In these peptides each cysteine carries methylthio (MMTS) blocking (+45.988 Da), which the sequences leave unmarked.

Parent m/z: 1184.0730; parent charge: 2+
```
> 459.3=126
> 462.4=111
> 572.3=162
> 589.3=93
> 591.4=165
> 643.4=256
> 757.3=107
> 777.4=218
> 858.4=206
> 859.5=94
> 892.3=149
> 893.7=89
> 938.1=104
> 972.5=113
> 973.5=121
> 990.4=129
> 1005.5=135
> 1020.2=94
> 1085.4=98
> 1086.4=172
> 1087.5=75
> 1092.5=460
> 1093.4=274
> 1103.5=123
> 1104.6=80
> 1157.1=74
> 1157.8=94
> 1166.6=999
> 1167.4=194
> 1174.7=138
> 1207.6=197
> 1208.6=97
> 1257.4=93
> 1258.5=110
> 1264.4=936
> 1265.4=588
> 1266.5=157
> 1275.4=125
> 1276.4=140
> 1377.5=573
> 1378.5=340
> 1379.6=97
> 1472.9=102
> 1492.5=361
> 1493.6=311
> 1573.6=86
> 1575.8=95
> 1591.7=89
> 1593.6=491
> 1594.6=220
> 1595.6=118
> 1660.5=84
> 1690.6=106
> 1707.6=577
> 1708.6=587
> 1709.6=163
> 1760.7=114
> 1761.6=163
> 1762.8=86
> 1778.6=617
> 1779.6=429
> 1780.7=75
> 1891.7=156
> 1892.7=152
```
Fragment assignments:
572.3: b5-NH3
589.3: b5
757.3: b7-NH3
777.4: y7
858.4: b8-NH3
859.5: b8-NH3+i
892.3: y8
972.5: b9-H2O
973.5: b9-NH3
990.4: b9
1005.5: y9
1020.2: y19²⁺
1085.4: b10-H2O
1086.4: b10-NH3
1087.5: b10-NH3+i
1092.5: y10
1093.4: y10+i
1103.5: b10
1104.6: b10+i
1174.7: precursor-H2O²⁺
1207.6: y11
1208.6: y11+i
1257.4: b12-H2O
1258.5: b12-NH3
1264.4: y12
1265.4: y12+i
1275.4: b12
1377.5: y13
1378.5: y13+i
1492.5: y14
1493.6: y14+i
1573.6: b15-NH3
1593.6: y15
1594.6: y15+i
1660.5: b16-NH3
1690.6: y16-NH3
1707.6: y16
1708.6: y16+i
1760.7: y17-H2O
1761.6: y17-NH3
1762.8: y17-NH3+i
1778.6: y17
1779.6: y17+i
1891.7: y18
1892.7: y18+i
Putative peptide: QEAFLANTDLGDSLDSVEALMK
Reliability: 99%
Formula: C101H163N25O38S; Monoisotopic mass: 2366.1312 Da; Share of listed intensity explained: 77%; Cleavages seen: 13 of 21; Taxon: Bemisia tabaci; Stretches of unproven order: Q1-A3, S16-K22

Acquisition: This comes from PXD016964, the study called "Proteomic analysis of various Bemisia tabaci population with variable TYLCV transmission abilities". The sample comes from Bemisia tabaci. Whole-body proteomes of nine laboratory-reared whitefly populations from two cryptic species (MEAM1 and MED) differing in their ability to transmit Tomato yellow leaf curl virus were compared. The aim was to find insect and bacterial symbiont proteins associated with efficient virus transmission, with three biological and three technical replicates per population. The sample: material: whole adult insects; medium: cotton seedlings. Protease used: trypsin. Instrument = LTQ Orbitrap Velos. Low-resolution MS/MS; allow 0.5 m/z on fragment masses.